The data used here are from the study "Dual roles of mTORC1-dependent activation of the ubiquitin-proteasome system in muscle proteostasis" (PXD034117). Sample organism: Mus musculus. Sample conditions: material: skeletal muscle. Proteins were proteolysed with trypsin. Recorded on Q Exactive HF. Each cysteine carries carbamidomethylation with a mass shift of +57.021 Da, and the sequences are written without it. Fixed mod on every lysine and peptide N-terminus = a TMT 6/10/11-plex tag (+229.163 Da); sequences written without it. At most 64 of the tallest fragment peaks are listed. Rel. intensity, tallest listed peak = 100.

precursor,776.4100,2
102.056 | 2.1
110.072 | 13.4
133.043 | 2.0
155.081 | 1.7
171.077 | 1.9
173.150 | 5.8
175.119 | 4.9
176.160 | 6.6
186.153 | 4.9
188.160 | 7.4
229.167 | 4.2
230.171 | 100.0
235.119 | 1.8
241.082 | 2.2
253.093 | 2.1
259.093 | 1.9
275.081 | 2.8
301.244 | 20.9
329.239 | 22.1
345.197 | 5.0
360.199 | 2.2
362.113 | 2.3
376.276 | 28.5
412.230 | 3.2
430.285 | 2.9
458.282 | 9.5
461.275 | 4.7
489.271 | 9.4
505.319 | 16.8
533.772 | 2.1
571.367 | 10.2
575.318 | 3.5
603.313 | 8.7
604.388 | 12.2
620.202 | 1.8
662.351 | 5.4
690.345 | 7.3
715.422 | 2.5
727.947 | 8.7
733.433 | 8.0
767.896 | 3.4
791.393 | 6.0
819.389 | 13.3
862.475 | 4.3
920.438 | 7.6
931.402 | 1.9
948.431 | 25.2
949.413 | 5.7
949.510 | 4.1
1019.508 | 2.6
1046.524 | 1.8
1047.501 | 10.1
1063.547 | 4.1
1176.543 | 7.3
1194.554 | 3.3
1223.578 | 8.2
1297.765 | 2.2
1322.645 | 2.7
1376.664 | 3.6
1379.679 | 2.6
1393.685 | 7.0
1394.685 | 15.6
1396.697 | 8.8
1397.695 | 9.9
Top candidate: SEPM[Oxidation]EEVEK - 40%; else SEPM[Oxidation]EVEEK - 35%
Two adjacent residues could be the other way round.
Fragment matches, taking the likeliest candidate:
- Imm-E, 102.06
- whole tag, 230.17
- y1, 376.28
- y2, 505.32
- y3, 604.39
- b4, 690.35
- y4-H2O, 715.42
- y4, 733.43
- prec-NH3 2+, 767.90
- a5, 791.39
- b5, 819.39
- y5, 862.48
- a6, 920.44
- b6, 948.43
- b7, 1047.50
- b8, 1176.54